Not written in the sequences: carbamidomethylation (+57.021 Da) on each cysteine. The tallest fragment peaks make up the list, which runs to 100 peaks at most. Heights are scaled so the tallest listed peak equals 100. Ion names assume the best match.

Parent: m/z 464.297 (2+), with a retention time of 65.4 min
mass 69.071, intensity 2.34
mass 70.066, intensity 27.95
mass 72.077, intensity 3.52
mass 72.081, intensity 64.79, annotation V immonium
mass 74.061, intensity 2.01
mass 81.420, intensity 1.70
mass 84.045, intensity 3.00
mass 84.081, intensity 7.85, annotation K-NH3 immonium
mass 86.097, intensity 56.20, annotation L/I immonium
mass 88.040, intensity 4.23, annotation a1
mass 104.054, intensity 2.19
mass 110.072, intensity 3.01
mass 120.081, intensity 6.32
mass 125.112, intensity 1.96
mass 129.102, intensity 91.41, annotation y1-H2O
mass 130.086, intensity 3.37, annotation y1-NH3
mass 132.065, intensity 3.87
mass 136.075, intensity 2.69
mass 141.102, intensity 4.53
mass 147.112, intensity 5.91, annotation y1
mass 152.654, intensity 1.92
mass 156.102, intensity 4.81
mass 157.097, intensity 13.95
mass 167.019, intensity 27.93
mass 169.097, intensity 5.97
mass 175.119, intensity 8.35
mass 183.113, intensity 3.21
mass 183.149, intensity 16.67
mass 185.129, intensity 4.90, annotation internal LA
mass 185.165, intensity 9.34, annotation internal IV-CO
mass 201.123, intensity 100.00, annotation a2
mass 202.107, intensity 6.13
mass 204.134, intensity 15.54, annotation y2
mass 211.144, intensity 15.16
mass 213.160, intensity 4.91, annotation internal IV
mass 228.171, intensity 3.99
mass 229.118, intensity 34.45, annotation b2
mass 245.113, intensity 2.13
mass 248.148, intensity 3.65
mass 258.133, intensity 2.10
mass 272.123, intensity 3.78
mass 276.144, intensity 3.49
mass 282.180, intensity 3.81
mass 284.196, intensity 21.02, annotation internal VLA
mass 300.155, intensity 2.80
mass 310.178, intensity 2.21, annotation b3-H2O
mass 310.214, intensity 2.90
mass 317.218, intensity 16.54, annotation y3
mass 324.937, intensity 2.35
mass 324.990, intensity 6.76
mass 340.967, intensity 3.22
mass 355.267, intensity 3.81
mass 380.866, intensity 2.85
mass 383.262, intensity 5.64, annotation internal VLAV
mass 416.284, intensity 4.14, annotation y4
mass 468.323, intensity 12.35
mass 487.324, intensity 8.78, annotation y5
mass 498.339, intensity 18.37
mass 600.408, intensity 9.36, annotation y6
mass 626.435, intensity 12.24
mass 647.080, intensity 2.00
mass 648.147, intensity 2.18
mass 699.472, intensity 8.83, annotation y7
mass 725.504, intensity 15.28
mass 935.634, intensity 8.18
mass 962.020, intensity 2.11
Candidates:
1) DIVLAVIGK (firm, 99%)
Formula: C43H78N10O12; Monoisotopic mass: 926.5801 Da; Share of listed intensity explained: 62%; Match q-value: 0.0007

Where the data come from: Digest: trypsin. Recorded with HCD fragmentation (instrument: Q Exactive).